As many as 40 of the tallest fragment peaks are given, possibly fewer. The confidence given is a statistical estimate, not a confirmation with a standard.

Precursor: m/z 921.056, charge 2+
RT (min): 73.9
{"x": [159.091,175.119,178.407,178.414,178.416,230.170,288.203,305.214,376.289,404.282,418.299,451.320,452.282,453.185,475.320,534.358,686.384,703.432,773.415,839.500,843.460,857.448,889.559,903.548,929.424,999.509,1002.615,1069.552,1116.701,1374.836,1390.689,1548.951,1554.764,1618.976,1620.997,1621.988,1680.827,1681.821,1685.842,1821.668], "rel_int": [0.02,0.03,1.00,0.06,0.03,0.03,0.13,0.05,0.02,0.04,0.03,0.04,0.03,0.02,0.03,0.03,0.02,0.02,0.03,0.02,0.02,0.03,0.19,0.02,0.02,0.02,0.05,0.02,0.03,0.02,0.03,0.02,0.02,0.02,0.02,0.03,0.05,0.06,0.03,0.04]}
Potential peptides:
1. (tmtpro)-VALDSLVLQM(ox)K(tmtpro) | very likely
Mods: a TMTpro tag on the N-terminus, oxidation on M10 and a TMTpro tag on K11
Theoretical neutral mass: 1840.0989 Da
Matched intensity: 13%
Cleavages seen: 6 of 10
Source protein: Probable ATP-dependent RNA helicase DHX34 (DHX34, Q14147)
Residues: 523-533
Observed mass: 1840.097 Da
Residues the ladder does not order: L3-D4, S5-L6, L8-M10
Identified fragments: tag ion at 305.21, b7 at 1002.62, b1 at 404.28, y1 at 451.32, b2 at 475.32, y2-CH4SO at 534.36, b4 at 703.43, a1 at 376.29, y4 at 839.50, b6 at 903.55

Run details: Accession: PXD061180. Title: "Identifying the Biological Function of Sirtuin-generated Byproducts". In terms of species, the sample is from Homo sapiens. Conditions of this sample: strain: HCT116; material: cell lysate; extract: soluble fraction after 48-58 °C heat gradient; multiplexed treatments: water control, O-acetyl-ADP-ribose, ADP-ribose, nicotinamide, NAD, AMP (1 mM each). Digested with trypsin. The fragmentation method was HCD, and the measurements were made on Orbitrap Fusion Lumos.